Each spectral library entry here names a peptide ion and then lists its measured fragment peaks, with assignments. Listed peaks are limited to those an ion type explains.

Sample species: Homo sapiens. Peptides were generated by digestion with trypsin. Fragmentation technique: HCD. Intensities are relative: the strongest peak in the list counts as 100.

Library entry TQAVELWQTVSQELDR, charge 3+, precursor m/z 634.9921
159.092=53[imm. W] 175.119=17[y1]
212.103=9[b2-H2O] 230.114=39[b2]
290.145=6[y2] 300.155=8[internal-AVE]
301.150=21[b3] 403.231=7[y3]
529.266=15[b5] 532.273=19[y4]
642.342=22[b6] 660.327=17[y5]
747.361=100[y6] 828.416=8[b7]
846.433=34[y7] 939.473=8[b8-NH3]
947.482=54[y8] 1040.505=8[b9-NH3]
1057.524=20[b9] 1058.501=17[y9-NH3]
ID confidence: 99%

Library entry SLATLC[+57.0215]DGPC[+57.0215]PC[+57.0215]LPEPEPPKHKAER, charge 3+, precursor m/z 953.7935
201.123=63[b2] 227.103=14[internal-PE]
258.091=20[internal-PC[+57.0215]] 272.160=29[b3]
355.198=38[b4-H2O] 371.174=16[internal-PC[+57.0215]L]
373.208=26[b4] 375.202=10[y3]
468.283=17[b5-H2O] 481.780=60[y8++]
503.294=12[y4] 594.828=22[y10++]
640.353=19[y5] 707.875=27[y12++]
764.422=8[y13++] 865.501=11[y7]
892.960=55[y15++] 962.554=87[y8]
1021.503=26[y17++] 1050.012=80[y18++]
1107.526=25[y19++] 1187.544=49[y20++]
1188.657=62[y10] 1244.089=22[y21++]
1294.614=14[y22++] 1330.135=11[y23++]
1414.745=100[y12] 1527.836=10[y13]
1784.907=17[y15]
ID confidence: 99%

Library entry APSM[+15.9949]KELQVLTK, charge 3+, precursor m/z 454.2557
129.102=57[y1-H2O] 130.086=24[y1-NH3]
141.103=33[a2] 147.113=47[y1]
169.097=18[b2] 248.161=45[y2]
361.244=21[y3] 430.576=100[y11+++]
460.313=30[y4] 564.836=39[y10-CH4SO++]
588.378=10[y5] 596.836=47[y10++]
613.365=24[y11-CH4SO++] 645.361=10[y11++]
701.453=11[y6] 830.498=21[y7]
958.586=20[y8]
ID confidence: 99%